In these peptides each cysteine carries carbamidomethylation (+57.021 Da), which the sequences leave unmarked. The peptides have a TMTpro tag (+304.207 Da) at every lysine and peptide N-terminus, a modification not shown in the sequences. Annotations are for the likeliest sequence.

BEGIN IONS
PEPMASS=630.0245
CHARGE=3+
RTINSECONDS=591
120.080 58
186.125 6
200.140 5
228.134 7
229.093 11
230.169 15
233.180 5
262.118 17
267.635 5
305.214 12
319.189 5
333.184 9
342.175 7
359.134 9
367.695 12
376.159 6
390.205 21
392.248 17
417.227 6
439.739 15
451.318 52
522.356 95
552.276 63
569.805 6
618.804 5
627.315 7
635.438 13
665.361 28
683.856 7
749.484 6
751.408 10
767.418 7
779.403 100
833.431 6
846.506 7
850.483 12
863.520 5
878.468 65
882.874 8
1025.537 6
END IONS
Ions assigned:
451.32 → y1
522.36 → y2
635.44 → y3
749.48 → y4
863.52 → y5
392.25 → b1
552.28 → b2
665.36 → b3
779.40 → b4
878.47 → b5
1025.54 → b6
846.51 → y5-NH3
751.41 → a4
200.14 → int. LN-CO
228.13 → int. LN
229.09 → int. NN
262.12 → int. FN
342.18 → int. NNL
376.16 → int. FNN
120.08 → F immonium
305.21 → whole tag
Ranking:
  SCLNVFNNLAK, 0.99
Mods: only the fixed ones
Formula: C71[13C]14H140N18[15N]4O23S
Calculated mass: 1887.0533 Da
Matched intensity: 78%
Bonds covered: 10 of 10
Protein's organism: Homo sapiens
Measured neutral mass: 1887.052 Da
Residues whose order the peaks leave open: none

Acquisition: The material is from Homo sapiens. The sample: run type: fraction series; material: spinal cord tissue; extract: high-pH reversed-phase peptide fraction; fraction: 28. Protein cleavage by trypsin. Mass spectrometer Orbitrap Astral, fragmentation HCD.